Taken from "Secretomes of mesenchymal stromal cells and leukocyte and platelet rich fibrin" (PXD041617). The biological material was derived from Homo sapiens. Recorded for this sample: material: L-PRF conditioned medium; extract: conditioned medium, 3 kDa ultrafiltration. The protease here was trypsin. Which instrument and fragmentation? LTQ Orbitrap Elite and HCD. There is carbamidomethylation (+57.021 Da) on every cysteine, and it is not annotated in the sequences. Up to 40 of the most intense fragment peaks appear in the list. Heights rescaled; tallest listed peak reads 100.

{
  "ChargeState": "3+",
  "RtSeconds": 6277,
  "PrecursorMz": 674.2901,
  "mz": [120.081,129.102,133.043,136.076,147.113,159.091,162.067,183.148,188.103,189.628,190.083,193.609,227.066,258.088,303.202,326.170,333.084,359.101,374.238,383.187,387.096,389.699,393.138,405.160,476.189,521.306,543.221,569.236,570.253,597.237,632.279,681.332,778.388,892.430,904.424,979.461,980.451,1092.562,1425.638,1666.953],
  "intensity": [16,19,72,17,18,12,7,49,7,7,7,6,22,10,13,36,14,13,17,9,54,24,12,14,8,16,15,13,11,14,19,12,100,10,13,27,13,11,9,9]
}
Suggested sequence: (pyro)-QDCPIDGCLSNPCFAGVK
Match probability: 99%
Modifications: cyclisation to pyroglutamate on the N-terminus | Elemental formula: C84H129N23O29S3 | Theoretical neutral mass: 2019.8489 Da | Mass error: -0.2 ppm | Intensity explained: 73% | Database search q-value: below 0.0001 | Organism: Homo sapiens | Neutral mass: 2019.848 Da | Order taken from the database: Q1-D2, P4-I5, D6-C8, G16-V17
Peaks accounted for:
y1+	147.113
y3+	303.202
y4+	374.238
y5+	521.306
y6+	681.332
y7+	778.388
y7++	389.699
y8+	892.430
y9+	979.461
y10+	1092.562
b2+	227.066
b3+	387.096
b5+	597.237
y1-H2O+	129.102
a3+	359.101
a5+	569.236
int(CP)	258.088
int(PID)	326.170
int(DGC)	333.084
int(PCF)	405.160
int(PIDGC)	543.221
Imm-F	120.081
Imm-C(cam)	133.043